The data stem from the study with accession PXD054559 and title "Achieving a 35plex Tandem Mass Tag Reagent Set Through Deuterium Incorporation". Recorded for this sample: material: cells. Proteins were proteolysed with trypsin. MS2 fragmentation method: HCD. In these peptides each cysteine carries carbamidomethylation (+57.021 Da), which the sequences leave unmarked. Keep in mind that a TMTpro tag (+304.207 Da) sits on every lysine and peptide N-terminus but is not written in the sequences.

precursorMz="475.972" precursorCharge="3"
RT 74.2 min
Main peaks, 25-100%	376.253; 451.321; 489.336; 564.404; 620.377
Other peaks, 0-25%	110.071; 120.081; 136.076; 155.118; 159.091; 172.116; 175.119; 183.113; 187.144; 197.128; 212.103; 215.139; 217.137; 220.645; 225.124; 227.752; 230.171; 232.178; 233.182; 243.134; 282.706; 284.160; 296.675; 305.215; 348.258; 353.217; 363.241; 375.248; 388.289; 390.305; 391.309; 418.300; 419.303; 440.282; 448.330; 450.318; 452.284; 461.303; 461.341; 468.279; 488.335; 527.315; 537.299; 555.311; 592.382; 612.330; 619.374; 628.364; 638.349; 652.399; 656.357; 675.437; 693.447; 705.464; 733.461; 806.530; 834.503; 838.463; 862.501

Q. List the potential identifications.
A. ALMLELK
Conf.: 0.99

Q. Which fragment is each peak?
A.
ion	m/z
int(LE-CO)	215.14
int(LE-H2O)	225.12
int(LE)	243.13
y2^2	282.71
cleaved tag	305.22
a1	348.26
b1	376.25
y1	451.32
a2	461.34
b2	489.34
y2	564.40
a3	592.38
b3	620.38
y3-H2O	675.44
y3	693.45
a4	705.46
b4	733.46
y4	806.53
a5	834.50
b5	862.50

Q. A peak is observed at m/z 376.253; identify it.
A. m/z 376.253 = b1; the first residue (A), charge 1+.

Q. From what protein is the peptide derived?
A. Ubiquitin-conjugating enzyme E2 R2 (UBE2R2, Q712K3), residues 12 to 18.

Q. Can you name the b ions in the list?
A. b1, b2, b3, b4 and b5.

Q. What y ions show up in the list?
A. y1, y2, y3 and y4.